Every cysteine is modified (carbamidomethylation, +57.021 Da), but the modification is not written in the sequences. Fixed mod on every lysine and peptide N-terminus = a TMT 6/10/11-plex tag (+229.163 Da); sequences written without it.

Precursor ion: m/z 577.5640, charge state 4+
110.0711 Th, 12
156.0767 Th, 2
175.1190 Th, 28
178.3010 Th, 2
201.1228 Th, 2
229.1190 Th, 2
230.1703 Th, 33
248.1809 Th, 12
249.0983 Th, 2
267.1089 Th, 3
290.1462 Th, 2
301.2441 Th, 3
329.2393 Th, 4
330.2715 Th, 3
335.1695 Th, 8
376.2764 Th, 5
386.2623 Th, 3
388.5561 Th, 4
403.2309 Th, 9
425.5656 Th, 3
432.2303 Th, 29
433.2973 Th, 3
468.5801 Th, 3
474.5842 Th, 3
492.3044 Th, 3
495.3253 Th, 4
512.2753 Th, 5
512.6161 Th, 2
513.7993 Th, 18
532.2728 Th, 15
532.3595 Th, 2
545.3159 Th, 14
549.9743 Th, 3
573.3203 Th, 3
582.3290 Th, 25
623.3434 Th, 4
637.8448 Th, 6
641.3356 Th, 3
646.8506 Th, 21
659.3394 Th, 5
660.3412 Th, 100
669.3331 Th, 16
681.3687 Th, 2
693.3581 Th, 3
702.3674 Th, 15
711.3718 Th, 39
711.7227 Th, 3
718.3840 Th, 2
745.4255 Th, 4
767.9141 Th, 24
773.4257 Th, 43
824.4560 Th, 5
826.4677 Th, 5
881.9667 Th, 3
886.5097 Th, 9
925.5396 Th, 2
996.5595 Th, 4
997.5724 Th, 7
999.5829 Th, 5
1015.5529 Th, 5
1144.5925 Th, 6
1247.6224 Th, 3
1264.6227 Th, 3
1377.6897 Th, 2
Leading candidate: SDIDLLEEHKHELDR - 0.99
Calculated monoisotopic mass: 2306.2272 Da
Error: -0.1 ppm
Share of listed intensity explained: 84%
Cleavages seen: 13 of 14
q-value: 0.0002
Annotation:
110.0711 Th, 12 <imm. H>
156.0767 Th, 2 <?>
175.1190 Th, 28 <y1>
178.3010 Th, 2 <?>
201.1228 Th, 2 <int. DI-CO>
229.1190 Th, 2 <int. DI>
230.1703 Th, 33 <intact tag>
248.1809 Th, 12 <?>
249.0983 Th, 2 <int. EH-H2O>
267.1089 Th, 3 <int. EH>
290.1462 Th, 2 <y2>
301.2441 Th, 3 <?>
329.2393 Th, 4 <?>
330.2715 Th, 3 <?>
335.1695 Th, 8 <y5^2+>
376.2764 Th, 5 <?>
386.2623 Th, 3 <?>
388.5561 Th, 4 <y7^3+>
403.2309 Th, 9 <y3>
425.5656 Th, 3 <?>
432.2303 Th, 29 <b2>
433.2973 Th, 3 <?>
468.5801 Th, 3 <?>
474.5842 Th, 3 <y9^3+>
492.3044 Th, 3 <?>
495.3253 Th, 4 <int. HK>
512.2753 Th, 5 <y10^3+>
512.6161 Th, 2 <?>
513.7993 Th, 18 <y6^2+>
532.2728 Th, 15 <y4>
532.3595 Th, 2 <?>
545.3159 Th, 14 <b3>
549.9743 Th, 3 <y11^3+>
573.3203 Th, 3 <y7-H2O^2+>
582.3290 Th, 25 <y7^2+>
623.3434 Th, 4 <?>
637.8448 Th, 6 <y8-H2O^2+>
641.3356 Th, 3 <b9^2+>
646.8506 Th, 21 <y8^2+>
659.3394 Th, 5 <?>
660.3412 Th, 100 <b4>
669.3331 Th, 16 <y5>
681.3687 Th, 2 <?>
693.3581 Th, 3 <?>
702.3674 Th, 15 <y9-H2O^2+>
711.3718 Th, 39 <y9^2+>
711.7227 Th, 3 <?>
718.3840 Th, 2 <?>
745.4255 Th, 4 <a5>
767.9141 Th, 24 <y10^2+>
773.4257 Th, 43 <b5>
824.4560 Th, 5 <y11^2+>
826.4677 Th, 5 <?>
881.9667 Th, 3 <y12^2+>
886.5097 Th, 9 <b6>
925.5396 Th, 2 <?>
996.5595 Th, 4 <?>
997.5724 Th, 7 <?>
999.5829 Th, 5 <?>
1015.5529 Th, 5 <b7>
1144.5925 Th, 6 <b8>
1247.6224 Th, 3 <?>
1264.6227 Th, 3 <?>
1377.6897 Th, 2 <?>

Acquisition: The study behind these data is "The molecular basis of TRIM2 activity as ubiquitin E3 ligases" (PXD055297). Species listed for the study: Homo sapiens and Mus musculus. The protease here was trypsin. Fragmentation type: HCD.